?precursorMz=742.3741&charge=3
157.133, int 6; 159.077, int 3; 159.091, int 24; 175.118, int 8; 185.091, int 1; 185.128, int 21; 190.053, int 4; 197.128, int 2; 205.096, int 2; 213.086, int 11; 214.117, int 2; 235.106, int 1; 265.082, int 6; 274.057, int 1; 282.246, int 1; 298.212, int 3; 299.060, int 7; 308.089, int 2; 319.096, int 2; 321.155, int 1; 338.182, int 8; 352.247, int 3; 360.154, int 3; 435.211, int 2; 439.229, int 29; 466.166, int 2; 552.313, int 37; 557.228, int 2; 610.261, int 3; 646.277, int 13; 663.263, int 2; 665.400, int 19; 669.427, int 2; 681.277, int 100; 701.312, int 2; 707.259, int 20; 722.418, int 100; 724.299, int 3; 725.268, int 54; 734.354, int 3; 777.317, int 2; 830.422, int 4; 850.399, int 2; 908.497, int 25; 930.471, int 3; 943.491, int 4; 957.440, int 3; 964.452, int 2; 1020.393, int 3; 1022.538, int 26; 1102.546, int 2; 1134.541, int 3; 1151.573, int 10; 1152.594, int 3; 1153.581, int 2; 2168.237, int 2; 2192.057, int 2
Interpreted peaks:
157.13	a2
159.08	int GT
159.09	W immonium
175.12	y1
185.09	int PD-28
185.13	b2
205.10	int FG
213.09	int PD
298.21	b3
321.16	y2-17
338.18	y2
360.15	int PDF
439.23	y3
552.31	y4
665.40	y5
722.42	y6
908.50	y7
943.49	b10
964.45	y17^2
1022.54	y8
1151.57	y9
Possible peptides:
#1 IAIPDFGTGAMENWGLITYR | 0.99
Molecular formula: C102H153N25O29S
Error: +0.8 ppm
Share of listed intensity explained: 56%
Backbone bonds with an ion: 12 of 19
Protein match: Glutamyl aminopeptidase (ENPEP, Q07075)
Species: Homo sapiens

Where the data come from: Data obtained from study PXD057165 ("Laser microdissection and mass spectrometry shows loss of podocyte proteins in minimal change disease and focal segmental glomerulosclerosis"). Species: Homo sapiens. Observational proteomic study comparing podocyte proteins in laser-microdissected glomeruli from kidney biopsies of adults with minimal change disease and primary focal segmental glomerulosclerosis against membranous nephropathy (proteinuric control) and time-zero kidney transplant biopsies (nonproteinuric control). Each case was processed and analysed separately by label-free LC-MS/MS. FFPE kidney sections on PEN slides, deparaffinized; glomeruli laser-microdissected; proteins extracted by heating at 98°C in Tris/zwittergent, reduced with TCEP, alkylated with iodoacetamide, digested with trypsin/LysC; label-free LC-MS/MS on Q Exactive. The sample: material: kidney glomeruli (laser-microdissected, FFPE biopsy); clinical group: membranous nephropathy. The proteins were cleaved with trypsin. Acquired on Q Exactive.